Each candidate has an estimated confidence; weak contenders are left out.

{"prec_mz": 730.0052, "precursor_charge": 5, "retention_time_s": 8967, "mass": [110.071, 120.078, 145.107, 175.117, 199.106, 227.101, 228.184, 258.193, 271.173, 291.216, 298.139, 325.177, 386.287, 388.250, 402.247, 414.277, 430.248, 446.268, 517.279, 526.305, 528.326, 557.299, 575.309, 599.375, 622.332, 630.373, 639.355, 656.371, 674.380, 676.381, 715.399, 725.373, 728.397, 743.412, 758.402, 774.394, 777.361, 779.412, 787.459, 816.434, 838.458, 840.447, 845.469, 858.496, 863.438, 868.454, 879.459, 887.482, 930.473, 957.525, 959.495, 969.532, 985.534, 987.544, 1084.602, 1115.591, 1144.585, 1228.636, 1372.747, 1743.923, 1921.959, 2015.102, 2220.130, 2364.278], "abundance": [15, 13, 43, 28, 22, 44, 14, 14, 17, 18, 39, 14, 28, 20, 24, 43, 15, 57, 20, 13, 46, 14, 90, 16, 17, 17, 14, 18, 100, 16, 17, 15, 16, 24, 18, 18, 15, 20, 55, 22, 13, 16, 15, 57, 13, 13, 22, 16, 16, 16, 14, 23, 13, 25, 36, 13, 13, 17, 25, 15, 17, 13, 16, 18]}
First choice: (+144.10)-IGVNAGSLEK(+144.10)DIQEK(+144.10)YGEPTPEALVESALR
Confidence: probable
Modified residues: an iTRAQ 4-plex tag on the N-terminus, an iTRAQ 4-plex tag on K10 and an iTRAQ 4-plex tag on K15 | Monoisotopic mass: 3644.9627 Da | Precursor error: +7.4 ppm | Share of listed intensity explained: 65% | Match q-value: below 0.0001 | Protein: 4-hydroxy-3-methylbut-2-en-1-yl diphosphate synthase (flavodoxin) (ispG, B5EJF3) | Taxon: Acidithiobacillus ferrooxidans | Measured neutral mass: 3644.990 Da | Residues the ladder does not order: G2-V3, G6-S7, L8-E9, K10-D11, I12-K15, Y16-E18, P19-T20, S27-L29
Marked peaks:
| m/z | ion |
|---|---|
| 145.107 | cleaved tag |
| 175.117 | y1 |
| 199.106 | internal PT |
| 227.101 | internal EP |
| 258.193 | b1 |
| 271.173 | y2-NH3 |
| 298.139 | internal PEA |
| 386.287 | a3 |
| 402.247 | internal EK(+144.10) |
| 414.277 | b3 |
| 446.268 | y4 |
| 528.326 | b4 |
| 557.299 | y5-H2O |
| 575.309 | y5 |
| 599.375 | b5 |
| 622.332 | internal EK(+144.10)YG |
| 639.355 | b6-NH3 |
| 656.371 | y6-H2O |
| 674.380 | y6 |
| 743.412 | b7 |
| 787.459 | y7 |
| 816.434 | y15++ |
| 858.496 | y8 |
| 969.532 | y9-H2O |
| 985.534 | b9 |
| 987.544 | y9 |
| 1084.602 | y10 |
| 1372.747 | b11 |
| 2015.102 | b15 |
| 2364.278 | b18 |

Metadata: The origin of the sample is Acidithiobacillus ferrooxidans ATCC 53993. Recorded for this sample: strain: ATCC 53993; material: cells; itraq mix: control (114), adapted to 100 mM CdSO4 (115), 60 min shock in 75 mM CdSO4 (116). Peptides were generated by digestion with trypsin. Spectra from TripleTOF 5600.